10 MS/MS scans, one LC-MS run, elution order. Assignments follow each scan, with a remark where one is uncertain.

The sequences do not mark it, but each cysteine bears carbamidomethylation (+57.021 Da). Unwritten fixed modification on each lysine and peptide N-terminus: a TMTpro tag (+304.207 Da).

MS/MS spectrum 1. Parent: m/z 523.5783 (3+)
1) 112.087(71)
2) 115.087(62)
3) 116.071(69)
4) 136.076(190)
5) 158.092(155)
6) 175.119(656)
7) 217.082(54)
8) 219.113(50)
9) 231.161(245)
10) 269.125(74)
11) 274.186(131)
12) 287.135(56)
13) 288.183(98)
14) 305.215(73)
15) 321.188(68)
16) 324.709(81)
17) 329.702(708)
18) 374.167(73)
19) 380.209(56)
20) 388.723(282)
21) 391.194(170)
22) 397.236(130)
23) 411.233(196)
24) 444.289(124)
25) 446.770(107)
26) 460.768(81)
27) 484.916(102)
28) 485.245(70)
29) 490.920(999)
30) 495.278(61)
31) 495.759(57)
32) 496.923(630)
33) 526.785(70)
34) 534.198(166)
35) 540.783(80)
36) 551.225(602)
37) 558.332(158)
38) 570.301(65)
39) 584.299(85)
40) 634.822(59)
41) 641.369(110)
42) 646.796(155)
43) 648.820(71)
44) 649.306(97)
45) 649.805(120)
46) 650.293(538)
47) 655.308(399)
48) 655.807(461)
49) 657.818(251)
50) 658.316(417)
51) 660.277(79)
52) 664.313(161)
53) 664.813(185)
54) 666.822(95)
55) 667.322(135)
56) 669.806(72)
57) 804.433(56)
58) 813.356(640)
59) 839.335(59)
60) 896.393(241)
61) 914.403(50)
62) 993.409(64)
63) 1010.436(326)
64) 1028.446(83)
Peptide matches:
1. RNT(ph)YVCSER 0.99
Mods: phosphorylation on T3
Calculated monoisotopic mass: 1567.7139 Da
Matched intensity: 56%
Bonds covered: 7 of 8
Marked peaks: 112.09 immonium R-NH3 | 136.08 immonium Y | 158.09 y1-NH3 | 175.12 y1 | 217.08 SE internal | 231.16 b1 2+ | 287.14 y2-NH3 | 288.18 b2 2+ | 305.22 whole tag | 329.70 b3-H3PO4 2+ | 374.17 y3-NH3 | 391.19 y3 | 411.23 b4-H3PO4 2+ | 460.77 b5-H3PO4 2+ | 490.92 precursor-H3PO4 3+ | 534.20 y4-NH3 | 540.78 b6-H3PO4 2+ | 551.23 y4 | 558.33 b2-NH3 | 584.30 b7-H3PO4 2+ | 648.82 b8-H3PO4 2+ | 650.29 y5 | 813.36 y6 | 896.39 y7-H3PO4 | 1010.44 y8-H3PO4

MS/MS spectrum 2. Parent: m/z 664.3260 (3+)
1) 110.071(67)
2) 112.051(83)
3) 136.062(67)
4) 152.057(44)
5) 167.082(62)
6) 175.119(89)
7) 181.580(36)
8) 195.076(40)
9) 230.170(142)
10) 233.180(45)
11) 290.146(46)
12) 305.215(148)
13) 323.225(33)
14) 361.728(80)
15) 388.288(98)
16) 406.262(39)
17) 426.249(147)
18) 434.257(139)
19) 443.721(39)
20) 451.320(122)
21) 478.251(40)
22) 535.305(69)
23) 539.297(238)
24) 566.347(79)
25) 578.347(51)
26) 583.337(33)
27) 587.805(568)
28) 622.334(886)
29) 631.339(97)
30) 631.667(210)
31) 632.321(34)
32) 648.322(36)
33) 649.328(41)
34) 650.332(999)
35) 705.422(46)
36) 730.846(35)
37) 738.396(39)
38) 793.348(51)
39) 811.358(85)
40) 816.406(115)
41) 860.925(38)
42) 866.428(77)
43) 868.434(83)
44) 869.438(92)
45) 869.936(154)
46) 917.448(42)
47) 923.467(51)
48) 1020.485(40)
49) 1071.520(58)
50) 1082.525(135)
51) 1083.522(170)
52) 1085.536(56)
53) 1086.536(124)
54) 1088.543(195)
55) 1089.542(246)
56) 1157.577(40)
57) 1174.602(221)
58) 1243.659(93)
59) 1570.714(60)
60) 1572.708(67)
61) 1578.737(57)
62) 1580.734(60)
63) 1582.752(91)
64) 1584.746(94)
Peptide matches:
1. ETDPS(ph)PEERDK 0.99
Mods: phosphorylation on S5
Calculated monoisotopic mass: 1989.9542 Da
Matched intensity: 45%
Bonds covered: 8 of 10
Marked peaks: 305.22 whole tag | 361.73 y3 2+ | 406.26 a1 | 426.25 y4 2+ | 434.26 b1 | 451.32 y1 | 535.31 b2 | 539.30 y6 2+ | 566.35 y2 | 622.33 a3 | 631.67 precursor-H3PO4 3+ | 632.32 b3-H2O | 650.33 b3 | 705.42 y3-NH3 | 816.41 b5-H3PO4 | 1243.66 y8-H3PO4

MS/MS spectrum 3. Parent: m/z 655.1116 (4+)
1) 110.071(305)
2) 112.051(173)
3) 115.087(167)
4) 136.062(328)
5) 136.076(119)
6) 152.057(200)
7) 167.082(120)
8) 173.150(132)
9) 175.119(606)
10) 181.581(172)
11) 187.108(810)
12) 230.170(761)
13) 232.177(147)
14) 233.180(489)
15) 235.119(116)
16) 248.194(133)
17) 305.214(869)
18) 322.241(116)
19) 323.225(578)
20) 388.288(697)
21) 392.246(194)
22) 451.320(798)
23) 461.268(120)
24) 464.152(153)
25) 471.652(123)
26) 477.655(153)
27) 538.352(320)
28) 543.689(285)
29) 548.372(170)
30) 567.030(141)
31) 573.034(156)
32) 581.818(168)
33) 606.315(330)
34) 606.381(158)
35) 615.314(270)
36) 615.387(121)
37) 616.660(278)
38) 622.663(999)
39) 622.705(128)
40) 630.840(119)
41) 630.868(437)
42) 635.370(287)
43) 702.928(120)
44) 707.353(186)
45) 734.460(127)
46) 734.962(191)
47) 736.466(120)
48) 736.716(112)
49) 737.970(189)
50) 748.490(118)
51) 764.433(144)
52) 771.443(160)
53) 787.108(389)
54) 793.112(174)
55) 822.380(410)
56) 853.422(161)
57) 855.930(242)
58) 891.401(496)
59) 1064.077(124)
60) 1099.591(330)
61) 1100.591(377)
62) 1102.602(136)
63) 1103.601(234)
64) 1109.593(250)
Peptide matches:
1. GSEEDS(ph)PKKESK 0.90
Mods: phosphorylation on S6
Calculated monoisotopic mass: 2616.4154 Da
Matched intensity: 19%
Bonds covered: 5 of 11
Marked peaks: 305.21 whole tag | 451.32 y1 | 538.35 y2 | 543.69 y6 3+ | 707.35 b4 | 822.38 b5 | 891.40 b6-H3PO4

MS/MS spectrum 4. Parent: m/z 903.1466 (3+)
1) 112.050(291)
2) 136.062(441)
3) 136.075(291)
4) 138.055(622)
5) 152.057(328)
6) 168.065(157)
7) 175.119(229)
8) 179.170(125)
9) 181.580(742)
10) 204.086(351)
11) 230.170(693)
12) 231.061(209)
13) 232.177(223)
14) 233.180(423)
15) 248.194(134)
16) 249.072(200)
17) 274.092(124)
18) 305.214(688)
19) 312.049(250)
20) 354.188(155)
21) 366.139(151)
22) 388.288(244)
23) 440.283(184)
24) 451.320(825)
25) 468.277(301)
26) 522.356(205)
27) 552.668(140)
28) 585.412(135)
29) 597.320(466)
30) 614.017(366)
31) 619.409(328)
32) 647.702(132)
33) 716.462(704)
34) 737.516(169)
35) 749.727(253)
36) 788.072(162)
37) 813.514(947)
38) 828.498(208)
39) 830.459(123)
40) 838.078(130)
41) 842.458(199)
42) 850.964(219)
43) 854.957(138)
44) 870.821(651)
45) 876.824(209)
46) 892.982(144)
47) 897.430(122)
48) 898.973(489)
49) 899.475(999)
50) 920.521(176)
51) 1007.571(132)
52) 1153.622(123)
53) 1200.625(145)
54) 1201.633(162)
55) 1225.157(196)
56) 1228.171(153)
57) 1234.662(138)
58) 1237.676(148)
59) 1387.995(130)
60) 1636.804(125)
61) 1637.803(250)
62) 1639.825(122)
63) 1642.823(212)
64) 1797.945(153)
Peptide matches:
1. YEPS(ph)DKDRQSPPPAK 0.65
2. YEPSDKDRQS(ph)PPPAK 0.30
Too few site-determining ions to place the modification firmly.
Marked peaks (first sequence): 136.08 immonium Y | 305.21 whole tag | 440.28 a1 | 451.32 y1 | 468.28 b1 | 522.36 y2 | 597.32 b2 | 619.41 y3 | 716.46 y4 | 813.51 y5 | 898.97 b10-H3PO4 2+ | 899.48 b10-H3PO4 2+ iso1

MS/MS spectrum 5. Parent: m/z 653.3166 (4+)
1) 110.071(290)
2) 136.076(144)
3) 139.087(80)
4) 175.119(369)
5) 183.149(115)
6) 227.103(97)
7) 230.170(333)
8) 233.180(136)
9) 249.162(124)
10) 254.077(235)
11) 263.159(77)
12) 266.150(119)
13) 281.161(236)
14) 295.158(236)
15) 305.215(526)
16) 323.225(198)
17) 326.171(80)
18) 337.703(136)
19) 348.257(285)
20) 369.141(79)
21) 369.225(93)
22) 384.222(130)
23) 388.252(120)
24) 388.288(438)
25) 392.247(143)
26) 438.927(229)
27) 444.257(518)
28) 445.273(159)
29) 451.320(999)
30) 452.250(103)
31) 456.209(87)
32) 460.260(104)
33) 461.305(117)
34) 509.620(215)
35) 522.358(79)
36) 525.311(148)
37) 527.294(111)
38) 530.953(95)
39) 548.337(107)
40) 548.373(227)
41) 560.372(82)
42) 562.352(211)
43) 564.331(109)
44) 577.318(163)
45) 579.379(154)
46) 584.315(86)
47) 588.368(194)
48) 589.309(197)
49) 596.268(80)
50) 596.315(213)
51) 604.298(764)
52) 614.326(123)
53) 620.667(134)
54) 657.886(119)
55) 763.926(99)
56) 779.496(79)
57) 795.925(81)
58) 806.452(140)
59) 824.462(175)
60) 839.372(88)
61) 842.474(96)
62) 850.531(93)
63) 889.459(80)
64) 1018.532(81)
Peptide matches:
1. M(ox)HIEKDET(ph)PLST(ph)PTAR 0.90
2. M(ox)HIEKDET(ph)PLS(ph)TPTAR 0.05
Too few site-determining ions to place the modification firmly.
Mods: oxidation on M1, phosphorylation on T8 and phosphorylation on T12
Calculated monoisotopic mass: 2609.2459 Da
Matched intensity: 25%
Bonds covered: 5 of 15
Marked peaks (first sequence): 110.07 immonium H | 175.12 y1 | 295.16 b2 2+ | 305.22 whole tag | 444.26 y4 | 452.25 b1 | 460.26 b6 3+ | 525.31 b2-CH4SO | 527.29 y5-H3PO4 | 589.31 b2 | 614.33 y6-H3PO4 | 795.93 b8-H3PO4 2+ | 824.46 y8-H3PO4

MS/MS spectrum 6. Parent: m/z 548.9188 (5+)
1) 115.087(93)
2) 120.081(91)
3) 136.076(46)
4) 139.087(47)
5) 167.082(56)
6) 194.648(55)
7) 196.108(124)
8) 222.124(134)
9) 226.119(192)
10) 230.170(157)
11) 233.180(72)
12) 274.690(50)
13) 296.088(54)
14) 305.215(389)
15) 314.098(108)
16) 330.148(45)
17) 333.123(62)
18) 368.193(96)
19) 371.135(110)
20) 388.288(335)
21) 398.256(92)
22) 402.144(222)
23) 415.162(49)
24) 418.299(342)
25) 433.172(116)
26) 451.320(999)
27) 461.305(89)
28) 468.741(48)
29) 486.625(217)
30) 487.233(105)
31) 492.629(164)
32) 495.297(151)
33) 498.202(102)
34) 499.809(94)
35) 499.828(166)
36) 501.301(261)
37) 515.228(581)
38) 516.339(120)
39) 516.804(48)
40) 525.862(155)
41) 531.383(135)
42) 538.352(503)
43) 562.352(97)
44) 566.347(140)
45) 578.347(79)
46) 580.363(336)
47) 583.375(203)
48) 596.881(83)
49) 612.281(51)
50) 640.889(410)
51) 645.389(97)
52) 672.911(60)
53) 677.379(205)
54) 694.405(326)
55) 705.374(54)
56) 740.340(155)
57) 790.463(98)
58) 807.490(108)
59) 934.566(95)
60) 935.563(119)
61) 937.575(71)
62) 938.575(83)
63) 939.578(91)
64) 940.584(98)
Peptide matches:
1. LLSKDDTS(ph)PPKDK 0.85
2. LLSKDDT(ph)SPPKDK 0.10
Too few site-determining ions to place the modification firmly.
Mods: phosphorylation on S8
Calculated monoisotopic mass: 2739.5566 Da
Matched intensity: 32%
Bonds covered: 9 of 12
Marked peaks (first sequence): 305.22 whole tag | 398.26 y5 3+ | 418.30 b1 | 451.32 y1 | 499.83 y3 2+ | 525.86 b4 2+ | 531.38 b2 | 566.35 y2 | 583.38 b5 2+ | 596.88 y5 2+ | 640.89 b6 2+ | 645.39 PKD internal

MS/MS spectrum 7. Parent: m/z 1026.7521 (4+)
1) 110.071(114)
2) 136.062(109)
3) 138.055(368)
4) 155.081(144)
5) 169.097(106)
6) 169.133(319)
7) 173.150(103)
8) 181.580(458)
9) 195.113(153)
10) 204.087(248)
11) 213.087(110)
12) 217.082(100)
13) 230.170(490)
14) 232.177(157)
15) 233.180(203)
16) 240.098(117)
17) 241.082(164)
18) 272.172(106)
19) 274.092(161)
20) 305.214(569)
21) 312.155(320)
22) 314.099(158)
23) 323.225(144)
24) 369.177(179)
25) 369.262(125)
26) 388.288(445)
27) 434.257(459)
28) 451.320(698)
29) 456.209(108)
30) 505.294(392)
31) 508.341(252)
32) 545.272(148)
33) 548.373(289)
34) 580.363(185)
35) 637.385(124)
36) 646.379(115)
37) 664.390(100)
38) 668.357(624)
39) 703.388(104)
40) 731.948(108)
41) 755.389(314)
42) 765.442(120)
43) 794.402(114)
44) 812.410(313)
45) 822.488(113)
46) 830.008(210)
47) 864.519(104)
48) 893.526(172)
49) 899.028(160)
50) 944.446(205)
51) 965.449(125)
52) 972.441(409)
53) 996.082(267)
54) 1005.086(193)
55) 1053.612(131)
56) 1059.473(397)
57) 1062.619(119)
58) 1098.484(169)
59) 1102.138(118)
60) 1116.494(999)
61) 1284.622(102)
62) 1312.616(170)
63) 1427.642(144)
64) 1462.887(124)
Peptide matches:
1. EAYSGCSGPVDSECPPPPSS(ph)PVHKAELEK 0.95
Mods: phosphorylation on S20
Calculated monoisotopic mass: 4102.9839 Da
Matched intensity: 58%
Bonds covered: 16 of 28
Marked peaks: 110.07 immonium H | 155.08 GP internal | 195.11 PP internal | 217.08 SE internal | 305.21 whole tag | 312.16 PVD internal | 369.18 GPVD internal | 434.26 b1 | 451.32 y1 | 505.29 b2 | 580.36 y2 | 668.36 b3 | 731.95 y7 2+ | 755.39 b4 | 794.40 b5-H2O | 812.41 b5 | 822.49 y4 | 830.01 y9 2+ | 864.52 y10-H3PO4 2+ | 893.53 y5 | 944.45 a6 | 972.44 b6 | 1005.09 y13-H3PO4 2+ | 1053.61 y14-H3PO4 2+ | 1059.47 b7 | 1098.48 b8-H2O | 1102.14 y15-H3PO4 2+ | 1116.49 b8 | 1284.62 a10 | 1312.62 b10 | 1427.64 b11 | 1462.89 y7

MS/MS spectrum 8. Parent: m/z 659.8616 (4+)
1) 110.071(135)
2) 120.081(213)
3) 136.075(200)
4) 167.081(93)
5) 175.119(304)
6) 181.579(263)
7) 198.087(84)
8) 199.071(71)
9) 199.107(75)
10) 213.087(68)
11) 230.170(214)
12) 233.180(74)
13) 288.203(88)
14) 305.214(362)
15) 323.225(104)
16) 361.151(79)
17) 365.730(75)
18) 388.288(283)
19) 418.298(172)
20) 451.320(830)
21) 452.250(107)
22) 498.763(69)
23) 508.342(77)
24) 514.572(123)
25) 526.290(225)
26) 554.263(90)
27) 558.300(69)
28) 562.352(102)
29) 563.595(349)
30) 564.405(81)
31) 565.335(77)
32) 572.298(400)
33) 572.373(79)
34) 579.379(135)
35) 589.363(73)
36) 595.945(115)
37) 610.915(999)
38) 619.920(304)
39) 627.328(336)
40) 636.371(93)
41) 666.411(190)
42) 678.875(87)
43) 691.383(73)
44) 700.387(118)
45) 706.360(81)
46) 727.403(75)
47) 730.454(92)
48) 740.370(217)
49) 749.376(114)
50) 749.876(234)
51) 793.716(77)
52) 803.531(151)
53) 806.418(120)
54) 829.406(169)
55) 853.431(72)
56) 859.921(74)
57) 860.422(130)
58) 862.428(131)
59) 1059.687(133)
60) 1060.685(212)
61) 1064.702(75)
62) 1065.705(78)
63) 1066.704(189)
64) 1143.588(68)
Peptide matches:
1. SRS(ph)LPAFPTSSLLTQSQK 0.55
2. S(ph)RSLPAFPTSSLLTQSQK 0.30
Too few site-determining ions to place the modification firmly.
Marked peaks (first sequence): 120.08 immonium F | 305.21 whole tag | 365.73 b4-H3PO4 2+ | 451.32 y1 | 498.76 b6 2+ | 562.35 y2-NH3 | 572.30 b7 2+ | 579.38 y2 | 666.41 y3 | 730.45 b4-H3PO4 | 749.38 b11-H2O 2+ | 1143.59 b7

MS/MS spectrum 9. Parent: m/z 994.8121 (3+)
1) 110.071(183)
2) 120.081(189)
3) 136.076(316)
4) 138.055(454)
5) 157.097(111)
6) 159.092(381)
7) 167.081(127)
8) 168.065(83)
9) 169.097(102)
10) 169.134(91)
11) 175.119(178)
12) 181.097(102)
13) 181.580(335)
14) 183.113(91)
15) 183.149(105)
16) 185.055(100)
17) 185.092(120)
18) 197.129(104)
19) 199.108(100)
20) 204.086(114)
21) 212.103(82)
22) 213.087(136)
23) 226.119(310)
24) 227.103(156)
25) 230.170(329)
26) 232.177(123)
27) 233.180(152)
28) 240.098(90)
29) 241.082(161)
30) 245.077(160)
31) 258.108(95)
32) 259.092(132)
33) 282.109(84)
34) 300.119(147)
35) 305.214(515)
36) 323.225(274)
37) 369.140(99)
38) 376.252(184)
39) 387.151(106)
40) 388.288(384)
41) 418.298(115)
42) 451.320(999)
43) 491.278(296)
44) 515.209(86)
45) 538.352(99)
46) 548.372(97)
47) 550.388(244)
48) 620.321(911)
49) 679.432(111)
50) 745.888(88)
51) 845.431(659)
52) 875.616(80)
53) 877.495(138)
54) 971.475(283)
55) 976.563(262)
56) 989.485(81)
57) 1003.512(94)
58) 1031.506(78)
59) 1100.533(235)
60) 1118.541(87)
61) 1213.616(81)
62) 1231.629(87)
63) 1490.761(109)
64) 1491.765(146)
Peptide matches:
1. ADEPQWSLYPSDSQVS(ph)EEVK 0.99
Mods: phosphorylation on S16
Calculated monoisotopic mass: 2981.4193 Da
Matched intensity: 62%
Bonds covered: 10 of 19
Marked peaks: 136.08 immonium Y | 157.10 PS-CO internal | 159.09 immonium W | 167.08 PS-H2O internal | 185.09 PS internal | 199.11 EP-CO internal | 226.12 PQ internal | 227.10 EP internal | 241.08 EE-H2O internal | 245.08 DE internal | 259.09 EE internal | 282.11 PSD-H2O internal | 300.12 PSD internal | 305.21 whole tag | 376.25 b1 | 387.15 PSDS internal | 451.32 y1 | 491.28 b2 | 515.21 PSDSQ internal | 550.39 y2 | 620.32 b3 | 679.43 y3 | 745.89 y11-H3PO4 2+ | 845.43 b5 | 877.50 y5-H3PO4 | 976.56 y6-H3PO4 | 1003.51 a6 | 1031.51 b6 | 1100.53 b7-H2O | 1118.54 b7 | 1213.62 b8-H2O | 1231.63 b8 | 1490.76 y11-H3PO4 | 1491.77 y11-H3PO4 iso1

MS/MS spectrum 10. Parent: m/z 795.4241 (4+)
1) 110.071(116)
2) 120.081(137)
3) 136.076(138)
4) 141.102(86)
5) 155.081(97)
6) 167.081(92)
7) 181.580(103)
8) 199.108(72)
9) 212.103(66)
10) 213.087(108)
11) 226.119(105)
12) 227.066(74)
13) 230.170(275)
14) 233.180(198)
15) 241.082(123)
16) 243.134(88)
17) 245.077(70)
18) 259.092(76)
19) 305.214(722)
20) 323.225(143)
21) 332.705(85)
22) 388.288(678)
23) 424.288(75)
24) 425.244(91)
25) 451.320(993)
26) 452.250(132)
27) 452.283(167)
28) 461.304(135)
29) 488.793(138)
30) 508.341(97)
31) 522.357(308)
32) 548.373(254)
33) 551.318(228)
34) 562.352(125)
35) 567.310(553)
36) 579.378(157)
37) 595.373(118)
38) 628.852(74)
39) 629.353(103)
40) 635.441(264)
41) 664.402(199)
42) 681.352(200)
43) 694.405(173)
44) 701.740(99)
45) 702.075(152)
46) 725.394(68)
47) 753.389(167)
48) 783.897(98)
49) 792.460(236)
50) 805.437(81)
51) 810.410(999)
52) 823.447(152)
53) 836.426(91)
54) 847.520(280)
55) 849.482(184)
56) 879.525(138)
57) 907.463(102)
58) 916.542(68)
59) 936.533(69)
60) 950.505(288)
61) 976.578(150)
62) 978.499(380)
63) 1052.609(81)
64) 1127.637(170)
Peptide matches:
1. FDWGPAPPTTFKPNS(ph)PDLAK 0.99
Mods: phosphorylation on S15
Calculated monoisotopic mass: 3177.6722 Da
Matched intensity: 50%
Bonds covered: 10 of 19
Marked peaks: 120.08 immonium F | 226.12 GPA internal | 305.21 whole tag | 424.29 a1 | 451.32 y1 | 452.28 b1 | 522.36 y2 | 567.31 b2 | 635.44 y3 | 725.39 a3 | 753.39 b3 | 810.41 b4 | 847.52 y5 | 879.53 PTTFK internal | 907.46 b5 | 916.54 y6-H3PO4 | 950.51 a6 | 976.58 PPTTFK internal | 978.50 b6 | 1127.64 y8-H3PO4

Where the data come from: The sample derives from Homo sapiens. Sample details: material: cortical organoids. Protease used: trypsin. Peptides were fragmented with HCD and the spectra were recorded on Orbitrap Fusion Lumos.